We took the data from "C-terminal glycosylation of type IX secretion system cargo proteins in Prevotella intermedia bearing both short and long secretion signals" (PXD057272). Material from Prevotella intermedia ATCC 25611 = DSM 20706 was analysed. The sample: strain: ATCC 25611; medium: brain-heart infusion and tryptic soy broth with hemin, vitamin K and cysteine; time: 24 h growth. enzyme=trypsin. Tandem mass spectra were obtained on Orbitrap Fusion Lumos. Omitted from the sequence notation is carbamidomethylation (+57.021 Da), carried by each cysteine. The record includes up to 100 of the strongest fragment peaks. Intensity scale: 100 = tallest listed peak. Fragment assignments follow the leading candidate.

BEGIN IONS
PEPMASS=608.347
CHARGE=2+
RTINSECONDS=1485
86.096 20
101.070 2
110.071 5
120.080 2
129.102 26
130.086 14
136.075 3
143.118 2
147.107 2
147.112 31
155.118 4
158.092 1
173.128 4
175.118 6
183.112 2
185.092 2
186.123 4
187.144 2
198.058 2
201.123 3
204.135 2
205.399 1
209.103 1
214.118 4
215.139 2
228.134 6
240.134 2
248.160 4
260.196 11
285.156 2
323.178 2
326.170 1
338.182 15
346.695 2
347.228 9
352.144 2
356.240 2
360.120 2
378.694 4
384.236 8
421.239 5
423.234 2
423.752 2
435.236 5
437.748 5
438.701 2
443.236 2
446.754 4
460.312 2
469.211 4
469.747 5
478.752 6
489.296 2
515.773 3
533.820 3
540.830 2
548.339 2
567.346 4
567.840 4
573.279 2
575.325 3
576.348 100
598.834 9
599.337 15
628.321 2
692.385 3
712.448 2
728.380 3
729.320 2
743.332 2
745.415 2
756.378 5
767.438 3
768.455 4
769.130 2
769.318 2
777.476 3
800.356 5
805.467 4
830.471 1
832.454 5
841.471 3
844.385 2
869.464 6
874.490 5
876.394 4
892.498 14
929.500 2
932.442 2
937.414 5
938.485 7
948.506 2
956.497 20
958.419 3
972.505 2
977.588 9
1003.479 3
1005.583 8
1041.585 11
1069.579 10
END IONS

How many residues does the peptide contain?
The peptide is 10 residues long.

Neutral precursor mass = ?
The expression (m/z − 1.00728) × 2 evaluates to 1214.679 Da.

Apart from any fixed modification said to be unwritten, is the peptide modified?
Yes. Modification(s): oxidation on M5.

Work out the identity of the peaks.
- 86.096: Imm-L/I
- 101.070: Imm-Q
- 129.102: y1-H2O
- 130.086: y1-NH3
- 147.112: y1
- 228.134: b2
- 260.196: y2
- 347.228: y3
- 356.240: a3
- 378.694: b6++
- 384.236: b3
- 435.236: b7++
- 460.312: y4
- 469.747: b8-H2O++
- 478.752: b8++
- 576.348: parent-CH4SO++
- 599.337: parent-H2O++
- 628.321: b5
- 692.385: b6-CH4SO
- 756.378: b6
- 768.455: y7-CH4SO
- 805.467: b7-CH4SO
- 832.454: y7
- 841.471: a7
- 869.464: b7
- 892.498: b8-CH4SO
- 938.485: b8-H2O
- 956.497: b8
- 1005.583: b9-CH4SO
- 1041.585: a9
- 1069.579: b9

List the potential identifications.
LNRPM(ox)QLSIK
P(correct): 0.99

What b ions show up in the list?
b2, b3, b5, b6, b7, b8 and b9.

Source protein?
non-specific protein-tyrosine kinase (CTM58_01375, A0A2M8TSF7), residues 149 to 158 (not unique: other genes encoding it, 9).

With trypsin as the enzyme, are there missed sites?
No missed cleavages.

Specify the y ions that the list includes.
y1, y2, y3, y4 and y7.